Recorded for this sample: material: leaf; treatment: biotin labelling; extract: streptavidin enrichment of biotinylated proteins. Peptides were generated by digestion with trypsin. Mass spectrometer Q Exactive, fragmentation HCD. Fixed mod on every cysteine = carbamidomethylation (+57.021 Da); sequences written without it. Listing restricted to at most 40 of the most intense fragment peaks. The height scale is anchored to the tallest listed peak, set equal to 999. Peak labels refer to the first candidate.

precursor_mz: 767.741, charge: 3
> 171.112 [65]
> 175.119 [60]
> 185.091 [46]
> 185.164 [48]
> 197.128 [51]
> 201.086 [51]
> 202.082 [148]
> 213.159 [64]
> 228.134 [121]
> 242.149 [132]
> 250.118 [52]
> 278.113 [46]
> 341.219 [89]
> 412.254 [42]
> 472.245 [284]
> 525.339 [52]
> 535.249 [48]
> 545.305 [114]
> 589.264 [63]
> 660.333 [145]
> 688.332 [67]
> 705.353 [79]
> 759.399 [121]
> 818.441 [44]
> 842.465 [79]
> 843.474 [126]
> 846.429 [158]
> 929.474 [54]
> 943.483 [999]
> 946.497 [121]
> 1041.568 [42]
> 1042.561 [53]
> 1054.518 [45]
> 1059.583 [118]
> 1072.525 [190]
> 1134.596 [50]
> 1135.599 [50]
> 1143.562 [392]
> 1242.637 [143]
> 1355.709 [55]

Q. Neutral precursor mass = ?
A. First m/z − 1.00728, then × 3: 2300.201 Da.

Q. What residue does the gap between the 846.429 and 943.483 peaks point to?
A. The step is 97.054; proline (P) has residue mass 97.053 and matches it.

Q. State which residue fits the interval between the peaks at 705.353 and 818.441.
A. Observed difference: 113.088. Matching residue: leucine or isoleucine (L/I). Residue mass: 113.084.

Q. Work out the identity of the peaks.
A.
y8: 943.48
y10: 1143.56
y8++: 472.25
y9: 1072.53
y7: 846.43
b2: 202.08
y5: 660.33
y11: 1242.64
internal-LQ: 242.15
b9: 946.50
y6: 759.40
b10: 1059.58
y4: 545.31
internal-VLQ: 341.22
b7: 705.35
b7-NH3: 688.33
internal-GL: 171.11
internal-VL: 213.16
b6-NH3: 589.26
y1: 175.12
y12: 1355.71
b9-NH3: 929.47
b10-NH3: 1042.56
internal-NY-CO: 250.12
internal-AE: 201.09
b5: 535.25
internal-VL-CO: 185.16
internal-PS: 185.09
internal-NY: 278.11
y9-H2O: 1054.52
b8: 818.44
internal-AVLQ: 412.25
b10-H2O: 1041.57

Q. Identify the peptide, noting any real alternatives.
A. SNYGLAVLQLVAEPSVDEQIR (near certain, 99%)